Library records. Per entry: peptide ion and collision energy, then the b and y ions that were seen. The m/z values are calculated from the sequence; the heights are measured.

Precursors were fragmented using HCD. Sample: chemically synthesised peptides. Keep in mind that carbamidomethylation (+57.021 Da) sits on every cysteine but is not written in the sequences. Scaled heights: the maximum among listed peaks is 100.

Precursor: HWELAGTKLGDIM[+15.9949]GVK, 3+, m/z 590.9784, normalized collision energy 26
> mz=147.113; int=25; label=y1
> mz=324.146; int=50; label=b2
> mz=488.778; int=12; label=y9++
> mz=518.782; int=50; label=b9++
> mz=563.322; int=25; label=y5
> mz=566.272; int=12; label=b4
> mz=604.807; int=38; label=b11++
> mz=637.309; int=25; label=b5
> mz=659.874; int=12; label=y13++
> mz=661.349; int=12; label=b12++
> mz=694.331; int=25; label=b6
> mz=724.395; int=75; label=y14++
> mz=735.371; int=88; label=y7
> mz=795.378; int=38; label=b7
> mz=817.435; int=100; label=y15++
> mz=848.455; int=62; label=y8
> mz=923.473; int=12; label=b8

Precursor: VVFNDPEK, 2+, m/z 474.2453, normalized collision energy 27
> mz=147.113; int=1; label=y1
> mz=199.144; int=23; label=b2
> mz=373.208; int=15; label=y3
> mz=375.177; int=2; label=y6++
> mz=424.711; int=2; label=y7++
> mz=488.235; int=3; label=y4
> mz=602.278; int=8; label=y5
> mz=749.346; int=100; label=y6
> mz=848.415; int=18; label=y7

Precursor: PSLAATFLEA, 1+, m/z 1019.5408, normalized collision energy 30
> mz=185.092; int=38; label=b2
> mz=298.176; int=68; label=b3
> mz=369.213; int=100; label=b4
> mz=440.250; int=65; label=b5
> mz=541.298; int=58; label=b6
> mz=688.366; int=24; label=b7
> mz=801.451; int=28; label=b8
> mz=930.493; int=19; label=b9

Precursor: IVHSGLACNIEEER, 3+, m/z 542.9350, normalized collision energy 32
> mz=175.119; int=14; label=y1
> mz=304.162; int=25; label=y2
> mz=338.169; int=4; label=y5++
> mz=339.700; int=3; label=b7++
> mz=350.219; int=9; label=b3
> mz=419.716; int=4; label=b8++
> mz=433.204; int=36; label=y3
> mz=437.251; int=3; label=b4
> mz=476.737; int=4; label=b9++
> mz=494.272; int=12; label=b5
> mz=533.279; int=1; label=b10++
> mz=562.247; int=100; label=y4
> mz=607.356; int=26; label=b6
> mz=675.331; int=26; label=y5
> mz=678.393; int=35; label=b7
> mz=707.823; int=1; label=y12++
> mz=789.374; int=25; label=y6
> mz=838.424; int=11; label=b8
> mz=949.404; int=4; label=y7
> mz=952.467; int=27; label=b9

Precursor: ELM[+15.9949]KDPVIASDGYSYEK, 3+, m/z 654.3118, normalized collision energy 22
> mz=147.113; int=8; label=y1
> mz=243.134; int=7; label=b2
> mz=276.155; int=4; label=y2
> mz=365.676; int=15; label=b6++
> mz=390.169; int=3; label=b3
> mz=415.210; int=27; label=b7++
> mz=431.185; int=2; label=y7++
> mz=439.219; int=6; label=y3
> mz=471.752; int=49; label=b8++
> mz=474.701; int=21; label=y8++
> mz=507.270; int=45; label=b9++
> mz=510.219; int=33; label=y9++
> mz=518.264; int=2; label=b4
> mz=526.251; int=18; label=y4
> mz=550.786; int=14; label=b10++
> mz=566.761; int=44; label=y10++
> mz=608.300; int=8; label=b11++
> mz=616.296; int=3; label=y11++
> mz=633.291; int=11; label=b5
> mz=636.811; int=5; label=b12++
> mz=664.822; int=4; label=y12++
> mz=689.314; int=14; label=y5
> mz=718.342; int=2; label=b13++
> mz=730.344; int=11; label=b6
> mz=746.336; int=51; label=y6
> mz=761.858; int=1; label=b14++
> mz=786.383; int=4; label=y14++
> mz=829.412; int=82; label=b7
> mz=859.901; int=11; label=y15++
> mz=861.362; int=50; label=y7
> mz=907.911; int=2; label=b16++
> mz=942.496; int=21; label=b8
> mz=948.395; int=100; label=y8
> mz=1013.534; int=7; label=b9
> mz=1019.432; int=87; label=y9
> mz=1132.516; int=32; label=y10

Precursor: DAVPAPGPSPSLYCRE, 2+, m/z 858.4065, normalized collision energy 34
> mz=148.060; int=2; label=y1
> mz=187.071; int=22; label=b2
> mz=286.140; int=11; label=b3
> mz=304.162; int=3; label=y2
> mz=383.193; int=5; label=b4
> mz=464.192; int=4; label=y3
> mz=506.232; int=3; label=y8++
> mz=554.758; int=19; label=y9++
> mz=583.269; int=9; label=y10++
> mz=627.255; int=9; label=y4
> mz=631.795; int=100; label=y11++
> mz=667.314; int=11; label=y12++
> mz=715.840; int=6; label=y13++
> mz=740.340; int=4; label=y5
> mz=765.375; int=2; label=y14++
> mz=827.372; int=5; label=y6
> mz=924.424; int=41; label=y7
> mz=1011.456; int=9; label=y8
> mz=1108.509; int=14; label=y9
> mz=1165.531; int=17; label=y10
> mz=1262.583; int=33; label=y11
> mz=1333.620; int=3; label=y12
> mz=1430.673; int=8; label=y13

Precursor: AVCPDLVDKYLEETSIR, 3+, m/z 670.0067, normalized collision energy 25
> mz=171.113; int=13; label=b2
> mz=175.119; int=3; label=y1
> mz=331.143; int=26; label=b3
> mz=375.235; int=2; label=y3
> mz=476.283; int=4; label=y4
> mz=569.809; int=2; label=y9++
> mz=605.325; int=6; label=y5
> mz=627.322; int=3; label=y10++
> mz=676.856; int=6; label=y11++
> mz=733.398; int=6; label=y12++
> mz=734.368; int=9; label=y6
> mz=790.912; int=5; label=y13++
> mz=839.438; int=100; label=y14++
> mz=847.452; int=4; label=y7
> mz=919.454; int=48; label=y15++
> mz=1010.515; int=3; label=y8
> mz=1138.610; int=1; label=y9
> mz=1253.637; int=2; label=y10

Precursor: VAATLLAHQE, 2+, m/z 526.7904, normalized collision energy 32
> mz=148.060; int=2; label=y1
> mz=171.113; int=100; label=b2
> mz=242.150; int=22; label=b3
> mz=276.119; int=12; label=y2
> mz=343.198; int=8; label=b4
> mz=355.695; int=3; label=y6++
> mz=406.219; int=2; label=y7++
> mz=413.178; int=46; label=y3
> mz=456.282; int=3; label=b5
> mz=484.215; int=29; label=y4
> mz=597.299; int=28; label=y5
> mz=710.383; int=19; label=y6
> mz=811.431; int=18; label=y7
> mz=882.468; int=29; label=y8
> mz=953.505; int=14; label=y9